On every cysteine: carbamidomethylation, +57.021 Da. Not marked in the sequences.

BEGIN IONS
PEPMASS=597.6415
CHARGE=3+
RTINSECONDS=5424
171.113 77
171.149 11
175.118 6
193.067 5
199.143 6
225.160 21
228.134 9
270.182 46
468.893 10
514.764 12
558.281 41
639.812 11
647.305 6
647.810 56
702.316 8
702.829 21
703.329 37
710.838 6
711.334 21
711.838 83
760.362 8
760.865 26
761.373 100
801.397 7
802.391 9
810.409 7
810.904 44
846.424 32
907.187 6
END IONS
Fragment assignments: no assignments
Ranked matches: no reliable match
Observed mass: 1789.903 Da

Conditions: Sampled organism(s): Homo sapiens. The sample: strain: adipose tissue-derived mesenchymal stem cells (passage 4); material: small extracellular vesicles from culture supernatant; treatment: none (control); medium: serum-free advanced DMEM with GlutaMAX; time: 48 h conditioning; extract: ultracentrifugation-enriched small extracellular vesicles, tryptic digest. Proteins were cut into peptides with trypsin. These spectra were measured on Q Exactive HF.